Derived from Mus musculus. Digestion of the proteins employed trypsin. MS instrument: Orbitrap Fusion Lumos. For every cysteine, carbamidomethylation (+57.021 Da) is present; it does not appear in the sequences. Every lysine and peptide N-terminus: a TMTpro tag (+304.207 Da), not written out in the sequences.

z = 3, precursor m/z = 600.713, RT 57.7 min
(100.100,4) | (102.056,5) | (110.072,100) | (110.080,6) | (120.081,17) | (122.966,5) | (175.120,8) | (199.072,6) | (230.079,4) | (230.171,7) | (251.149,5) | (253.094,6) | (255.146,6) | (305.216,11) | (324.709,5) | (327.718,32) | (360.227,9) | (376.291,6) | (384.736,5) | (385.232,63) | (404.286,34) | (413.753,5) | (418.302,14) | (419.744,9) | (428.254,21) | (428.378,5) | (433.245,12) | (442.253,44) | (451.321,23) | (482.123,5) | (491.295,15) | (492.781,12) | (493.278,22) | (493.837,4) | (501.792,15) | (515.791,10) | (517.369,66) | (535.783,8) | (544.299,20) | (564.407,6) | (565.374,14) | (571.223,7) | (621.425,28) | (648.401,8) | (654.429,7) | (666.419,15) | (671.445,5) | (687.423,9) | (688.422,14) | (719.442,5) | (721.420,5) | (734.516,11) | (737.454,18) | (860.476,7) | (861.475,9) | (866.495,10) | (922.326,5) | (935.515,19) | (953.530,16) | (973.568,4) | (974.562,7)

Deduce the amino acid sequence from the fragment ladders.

Neutral mass 1799.117 Da (precursor m/z 600.713, 3+).

y fragments, read from the C-terminus, starting with one water and one proton (19.018):
y1 451.321: +432.303 = K(+304.21)
y2 564.407: +113.086 = L/I
y3 621.425: +57.018 = G
y4 734.516: +113.091 = L/I
MH+ minus the last y ion: 1065.61 = a gap, not read here

b ions, from the N-terminus, starting at a proton (1.007):
b1 418.302: +417.295 = L/I with the terminal +304.21
b2 565.374: +147.072 = F
b3 666.419: +101.045 = T
b4 737.454: +71.035 = A
b5 866.495: +129.041 = E
b6 953.530: +87.035 = S

Between the cleavages of b 953.530 and y 734.516, by the precursor mass: 113.09 = L/I

The peptide that matches is LFTAESLIGLK, with a calculated mass of 1799.105 Da. Caveat: nothing in these steps tells L from I.

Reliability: almost certain, 99%
Assignments: Imm-E = 102.056, Imm-F = 120.081, cleaved tag = 305.216, b1+ = 418.302, y1+ = 451.321, y2+ = 564.407, b2+ = 565.374, y3+ = 621.425, b3-H2O+ = 648.401, b3+ = 666.419, b4-H2O+ = 719.442, y4+ = 734.516, b4+ = 737.454, b5+ = 866.495, b6-H2O+ = 935.515, b6+ = 953.530